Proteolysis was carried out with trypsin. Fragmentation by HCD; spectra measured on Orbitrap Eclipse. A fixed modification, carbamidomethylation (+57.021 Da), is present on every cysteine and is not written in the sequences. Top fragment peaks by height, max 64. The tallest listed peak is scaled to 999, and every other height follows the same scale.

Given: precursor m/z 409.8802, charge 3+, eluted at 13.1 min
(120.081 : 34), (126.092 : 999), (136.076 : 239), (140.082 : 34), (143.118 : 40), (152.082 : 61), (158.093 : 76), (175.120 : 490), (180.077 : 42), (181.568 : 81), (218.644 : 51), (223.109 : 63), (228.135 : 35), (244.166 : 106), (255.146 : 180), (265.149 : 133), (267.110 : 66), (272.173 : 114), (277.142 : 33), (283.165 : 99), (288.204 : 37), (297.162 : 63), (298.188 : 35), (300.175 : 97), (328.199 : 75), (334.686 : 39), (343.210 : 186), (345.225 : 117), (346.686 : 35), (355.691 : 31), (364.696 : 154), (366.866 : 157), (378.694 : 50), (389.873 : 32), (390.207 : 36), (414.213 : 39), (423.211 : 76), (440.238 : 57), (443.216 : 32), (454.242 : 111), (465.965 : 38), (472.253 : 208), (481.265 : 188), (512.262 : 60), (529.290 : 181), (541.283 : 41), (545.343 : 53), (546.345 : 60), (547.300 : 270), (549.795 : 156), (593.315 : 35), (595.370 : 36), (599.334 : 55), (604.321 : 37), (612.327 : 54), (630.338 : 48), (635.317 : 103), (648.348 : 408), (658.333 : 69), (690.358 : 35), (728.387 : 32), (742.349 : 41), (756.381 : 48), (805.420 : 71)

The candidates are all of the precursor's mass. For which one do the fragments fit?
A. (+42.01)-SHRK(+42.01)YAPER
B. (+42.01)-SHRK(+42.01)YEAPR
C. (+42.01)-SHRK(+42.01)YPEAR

B ((+42.01)-SHRK(+42.01)YEAPR). Ion matches (b and y): 13 for A, 15 for B and 12 for C.

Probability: 99%
Assignments: 126.092 imm K(ac)-NH3 | 136.076 imm Y | 143.118 imm K(ac) | 158.093 y1-NH3 | 175.120 y1 | 255.146 y2-NH3 | 267.110 b2 | 272.173 y2 | 297.162 b4++ | 343.210 y3 | 366.866 y8+++ | 378.694 b5++ | 423.211 b3 | 443.216 b6++ | 454.242 y4-H2O | 472.253 y4 | 481.265 y7++ | 541.283 y8-NH3++ | 549.795 y8++ | 593.315 b4 | 635.317 y5 | 728.387 a5 | 756.381 b5 | 805.420 y6